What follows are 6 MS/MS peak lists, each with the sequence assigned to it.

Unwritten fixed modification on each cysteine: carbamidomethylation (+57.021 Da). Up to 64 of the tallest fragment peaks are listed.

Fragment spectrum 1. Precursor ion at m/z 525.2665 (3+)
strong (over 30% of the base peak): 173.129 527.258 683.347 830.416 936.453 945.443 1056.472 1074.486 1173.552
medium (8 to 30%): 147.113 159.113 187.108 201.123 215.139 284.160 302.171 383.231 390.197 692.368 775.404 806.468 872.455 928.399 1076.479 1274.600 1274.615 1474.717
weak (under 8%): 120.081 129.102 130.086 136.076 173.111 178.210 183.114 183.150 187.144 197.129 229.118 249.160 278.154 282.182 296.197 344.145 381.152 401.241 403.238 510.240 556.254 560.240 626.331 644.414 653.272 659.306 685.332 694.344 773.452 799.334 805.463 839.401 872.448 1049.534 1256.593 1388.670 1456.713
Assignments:
147.113 y1 +K
390.197 y3 +NE
527.258 y4 +H
626.331 y5 +V
683.347 y6 +G
830.416 y7 +F
945.443 y8 +D
1074.486 y9 +E
1173.552 y10 +V
1274.600 y11 +T
694.344 y12++ +L
1474.717 y13 +S
187.108 b2 +VS
401.241 b4 +LT
129.102 y1-H2O
130.086 y1-NH3
1056.472 y9-H2O
1256.593 y11-H2O
1456.713 y13-H2O
282.182 b3-H2O
383.231 b4-H2O
159.113 a2
173.129 internal SL-CO
183.114 internal SL-H2O
187.144 internal LT-CO
197.129 internal LT-H2O
201.123 internal SL
215.139 internal LT
229.118 internal VE
284.160 internal SLT-H2O
302.171 internal SLT
344.145 internal VED
381.152 internal HNE
120.081 imm(F)
Best hit: VSLTVEDFGVHNEK - 0.99
Explained intensity: 73%
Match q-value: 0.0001
From protein: Aldose 1-epimerase (LOC113500021, A0A7E5W734)
Position in protein: 2-15
Taxon: Trichoplusia ni
Precursor neutral mass: 1572.778 Da
Order not shown by the fragments: N12-E13

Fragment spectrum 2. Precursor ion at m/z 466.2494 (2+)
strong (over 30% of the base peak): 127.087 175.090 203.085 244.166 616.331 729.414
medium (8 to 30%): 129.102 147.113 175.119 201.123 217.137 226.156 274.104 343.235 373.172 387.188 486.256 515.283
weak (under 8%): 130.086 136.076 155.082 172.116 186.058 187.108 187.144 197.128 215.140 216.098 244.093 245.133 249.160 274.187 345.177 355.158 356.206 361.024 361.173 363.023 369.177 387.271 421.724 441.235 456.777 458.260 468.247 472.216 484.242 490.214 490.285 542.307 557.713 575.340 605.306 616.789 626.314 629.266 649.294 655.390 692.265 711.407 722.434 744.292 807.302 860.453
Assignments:
147.113 y1 +K
244.166 y2 +P
343.235 y3 +V
458.260 y4 +D
515.283 y5 +G
616.331 y6 +T
729.414 y7 +L
860.453 y8 +M
203.085 b2 +AM
129.102 y1-H2O
130.086 y1-NH3
226.156 y2-H2O
441.235 y4-NH3
711.407 y7-H2O
356.206 y7-H2O++
421.724 y8-H2O++
175.090 a2
187.144 internal LT-CO
197.128 internal VP
215.140 internal LT
217.137 internal ML-CO
245.133 internal ML
274.104 internal TGD
369.177 internal GDVP
373.172 internal TGDV
387.188 internal LTGD
Best hit: AMLTGDVPK - 0.99
Explained intensity: 74%
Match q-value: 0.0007
Precursor neutral mass: 930.484 Da
Order not shown by the fragments: none

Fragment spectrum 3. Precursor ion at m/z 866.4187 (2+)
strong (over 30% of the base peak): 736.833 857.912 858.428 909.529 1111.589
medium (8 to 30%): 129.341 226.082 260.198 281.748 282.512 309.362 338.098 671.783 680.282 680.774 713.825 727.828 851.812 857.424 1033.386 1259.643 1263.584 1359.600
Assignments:
260.198 y2 +LK
909.529 y7
1111.589 y9 +SD
680.282 b11++
736.833 b12++ +I
226.082 b2-H2O
727.828 b12-H2O++
857.424 p-H2O++
857.912 p-NH3++
Best hit: ENETFSDHRENILK - 0.90
Explained intensity: 56%
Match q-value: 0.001
From protein: Talin-1 isoform X1 (LOC113499982, A0A7E5W6Y1)
Position in protein: 2029-2042
Taxon: Trichoplusia ni
Precursor neutral mass: 1730.823 Da
Order not shown by the fragments: E1-F5, S6-D7, H8-N11, L13-K14

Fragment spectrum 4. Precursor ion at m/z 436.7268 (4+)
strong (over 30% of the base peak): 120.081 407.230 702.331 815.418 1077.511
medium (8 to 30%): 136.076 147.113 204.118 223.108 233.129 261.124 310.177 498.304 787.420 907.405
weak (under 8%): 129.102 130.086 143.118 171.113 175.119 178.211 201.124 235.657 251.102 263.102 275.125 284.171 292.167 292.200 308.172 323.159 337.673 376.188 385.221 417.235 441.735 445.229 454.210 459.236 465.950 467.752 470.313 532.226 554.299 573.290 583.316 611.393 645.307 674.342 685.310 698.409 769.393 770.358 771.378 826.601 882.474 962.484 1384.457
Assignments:
147.113 y1 +K
310.177 y2 +Y
407.230 y3 +P
204.118 y3++
554.299 y4 +F
171.113 b2 +AV
308.172 b3 +H
445.229 b4 +H
573.290 b5 +Q
702.331 b6 +E
815.418 b7 +L
962.484 b8 +F
1077.511 b9 +D
129.102 y1-H2O
130.086 y1-NH3
292.167 y2-H2O
685.310 b6-NH3
143.118 a2
417.235 a4
787.420 a7
233.129 internal PY-CO
261.124 internal PY
263.102 internal FD
275.125 internal HH
376.188 internal LFD
532.226 internal HHQE
120.081 imm(F)
136.076 imm(Y)
Best hit: AVHHQELFDLFPYK - 0.99
Explained intensity: 84%
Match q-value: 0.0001
From protein: pseudouridine 5'-phosphatase (LOC113499519, A0A7E5W5B2)
Position in protein: 122-135
Taxon: Trichoplusia ni
Precursor neutral mass: 1742.878 Da
Order not shown by the fragments: A1-V2

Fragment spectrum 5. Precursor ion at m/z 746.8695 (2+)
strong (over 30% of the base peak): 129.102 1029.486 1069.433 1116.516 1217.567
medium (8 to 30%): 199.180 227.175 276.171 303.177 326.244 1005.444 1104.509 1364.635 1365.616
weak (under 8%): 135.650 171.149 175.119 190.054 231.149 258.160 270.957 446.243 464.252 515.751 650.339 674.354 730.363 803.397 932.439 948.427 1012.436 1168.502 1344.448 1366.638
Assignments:
175.119 y1 +R
303.177 y2 +Q
674.354 y5 +LEE
803.397 y6 +E
932.439 y7 +E
1029.486 y8 +P
1116.516 y9 +S
1217.567 y10 +T
1364.635 y11 +F
276.171 b2 +KF
464.252 b4 +TS
258.160 b2-H2O
446.243 b4-H2O
Best hit: KFTSPEELEEQR - 0.99
Explained intensity: 59%
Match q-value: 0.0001
Precursor neutral mass: 1491.724 Da
Order not shown by the fragments: L8-E10

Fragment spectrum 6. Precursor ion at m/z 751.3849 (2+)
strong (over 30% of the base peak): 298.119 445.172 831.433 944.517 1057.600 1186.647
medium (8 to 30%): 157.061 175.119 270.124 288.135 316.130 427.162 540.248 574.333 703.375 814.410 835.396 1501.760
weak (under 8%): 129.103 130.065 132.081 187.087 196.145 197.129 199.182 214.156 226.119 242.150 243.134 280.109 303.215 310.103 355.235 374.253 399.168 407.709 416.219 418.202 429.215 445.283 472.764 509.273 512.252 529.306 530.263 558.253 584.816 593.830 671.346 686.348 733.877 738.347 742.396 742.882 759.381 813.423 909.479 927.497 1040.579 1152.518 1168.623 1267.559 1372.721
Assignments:
175.119 y1 +R
303.215 y2 +K
374.253 y3 +A
445.283 y4 +A
574.333 y5 +E
703.375 y6 +E
831.433 y7 +Q
416.219 y7++
944.517 y8 +I
472.764 y8++
1057.600 y9 +I
529.306 y9++
1186.647 y10 +E
593.830 y10++
1372.721 y11 +W
316.130 b2 +EW
445.172 b3 +E
558.253 b4 +I
671.346 b5 +I
686.348 y6-NH3
813.423 y7-H2O
814.410 y7-NH3
407.709 y7-NH3++
927.497 y8-NH3
1040.579 y9-NH3
1168.623 y10-H2O
584.816 y10-H2O++
298.119 b2-H2O
427.162 b3-H2O
540.248 b4-H2O
288.135 a2
530.263 a4
742.882 p-NH3++
1501.760 p
214.156 internal IQ-CO
242.150 internal IQ
243.134 internal EI
355.235 internal IIQ
429.215 internal WEI
Best hit: EWEIIQEEAAKR - 0.99
Explained intensity: 88%
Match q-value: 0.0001
From protein: threonine--tRNA ligase (LOC113502506, A0A7E5WGS5)
Position in protein: 316-327
Taxon: Trichoplusia ni
Precursor neutral mass: 1500.755 Da
Order not shown by the fragments: none

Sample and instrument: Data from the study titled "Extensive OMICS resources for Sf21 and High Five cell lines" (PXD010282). Organisms in this study: Spodoptera frugiperda and Trichoplusia ni. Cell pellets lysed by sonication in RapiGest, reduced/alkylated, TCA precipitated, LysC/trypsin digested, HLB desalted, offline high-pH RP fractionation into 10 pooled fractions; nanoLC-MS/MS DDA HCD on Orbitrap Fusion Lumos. The digest was prepared with trypsin. These are deconvoluted peaks, so an ion of higher charge, the precursor included, can appear at its 1+ m/z.